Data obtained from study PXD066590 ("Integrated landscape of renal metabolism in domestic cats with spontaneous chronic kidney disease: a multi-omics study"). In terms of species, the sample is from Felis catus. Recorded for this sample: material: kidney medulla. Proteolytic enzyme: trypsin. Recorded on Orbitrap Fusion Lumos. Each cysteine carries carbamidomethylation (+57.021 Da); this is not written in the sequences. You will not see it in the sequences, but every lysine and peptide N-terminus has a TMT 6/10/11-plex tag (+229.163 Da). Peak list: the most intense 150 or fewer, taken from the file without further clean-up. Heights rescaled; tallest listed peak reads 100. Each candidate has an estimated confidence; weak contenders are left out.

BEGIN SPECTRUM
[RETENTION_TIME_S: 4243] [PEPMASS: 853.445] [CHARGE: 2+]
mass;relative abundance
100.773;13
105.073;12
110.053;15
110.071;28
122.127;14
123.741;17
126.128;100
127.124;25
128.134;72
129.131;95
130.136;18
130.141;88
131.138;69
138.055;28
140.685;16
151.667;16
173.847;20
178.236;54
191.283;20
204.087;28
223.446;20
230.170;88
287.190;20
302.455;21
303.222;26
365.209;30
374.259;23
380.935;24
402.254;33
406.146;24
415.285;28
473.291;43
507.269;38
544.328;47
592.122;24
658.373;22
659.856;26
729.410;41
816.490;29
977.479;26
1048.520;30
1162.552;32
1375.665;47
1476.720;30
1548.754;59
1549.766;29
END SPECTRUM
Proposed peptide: TAAANAAAGAAENAFR (90%)
Modified residues: only the fixed ones
Calculated monoisotopic mass: 1704.8746 Da
Explained intensity: 60%
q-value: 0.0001
From protein: Secretory carrier-associated membrane protein (SCAMP3, A0ABI7WZ06)
Protein positions: 304-319
Species: Felis catus
Marked peaks:
- y4, 507.269
- y10, 977.479
- y11, 1048.520
- y12, 1162.552
- y15, 1375.665
- b2, 402.254
- b3, 473.291
- b4, 544.328
- b5, 658.373
- b6, 729.410
- a1, 303.222
- a2, 374.259
- tag ion, 230.170
- reporter ion, 126.128
- reporter ion, 127.124
- reporter ion, 128.134
- reporter ion, 129.131
- reporter ion, 130.136
- reporter ion, 130.141
- reporter ion, 131.138